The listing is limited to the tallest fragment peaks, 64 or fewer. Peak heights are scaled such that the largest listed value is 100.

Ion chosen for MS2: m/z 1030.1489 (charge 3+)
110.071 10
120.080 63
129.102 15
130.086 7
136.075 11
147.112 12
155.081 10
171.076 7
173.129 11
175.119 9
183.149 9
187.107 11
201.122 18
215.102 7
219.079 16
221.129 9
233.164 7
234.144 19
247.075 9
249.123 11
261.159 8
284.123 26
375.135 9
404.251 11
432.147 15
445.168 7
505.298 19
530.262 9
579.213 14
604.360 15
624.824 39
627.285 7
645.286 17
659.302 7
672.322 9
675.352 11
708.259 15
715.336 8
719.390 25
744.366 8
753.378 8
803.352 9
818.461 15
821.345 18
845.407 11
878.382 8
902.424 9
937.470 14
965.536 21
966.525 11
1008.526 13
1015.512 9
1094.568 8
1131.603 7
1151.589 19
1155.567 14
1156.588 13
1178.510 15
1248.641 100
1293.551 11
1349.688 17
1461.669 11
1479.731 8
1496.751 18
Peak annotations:
* 147.112 = y1 +K
* 234.144 = y2 +S
* 404.251 = y4 +GI
* 505.298 = y5 +T
* 604.360 = y6 +V
* 719.390 = y7 +D
* 818.461 = y8 +V
* 965.536 = y9 +F
* 1094.568 = y10 +E
* 1151.589 = y11 +G
* 1248.641 = y12 +P
* 624.824 = y12++
* 1349.688 = y13 +T
* 675.352 = y13++
* 1496.751 = y14 +F
* 247.075 = b2 +DM
* 375.135 = b3 +Q
* 432.147 = b4 +G
* 579.213 = b5 +F
* 708.259 = b6 +E
* 821.345 = b7 +L
* 878.382 = b8 +G
* 1178.510 = b11 +SNV
* 1293.551 = b12 +D
* 129.102 = y1-H2O
* 130.086 = y1-NH3
* 1479.731 = y14-NH3
* 803.352 = b7-H2O
* 219.079 = a2
* 155.081 = int PG
* 173.129 = int SI-CO
* 187.107 = int VS
* 201.122 = int SI
* 215.102 = int VD
* 221.129 = int FT-CO
* 233.164 = int IF-CO
* 249.123 = int FT
* 261.159 = int IF
* 284.123 = int PGE
* 530.262 = int PGEFV
* 645.286 = int PGEFVD
* 120.080 = F immonium
Plausible peptides:
1) DMQGFELGSNVDVSIFTPGEFVDVTGISK	fairly confident, 90%
Calculated monoisotopic mass: 3087.4747 Da
Precursor error: -16.1 ppm
Matched intensity: 77%
Bonds covered: 22 of 28
Neutral mass: 3087.425 Da
Order taken from the database: D1-M2, S9-V11, V13-I15, G26-I27

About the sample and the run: Digestion enzyme: trypsin. The measurements used Orbitrap Exploris 480 as the mass spectrometer and HCD for fragmentation.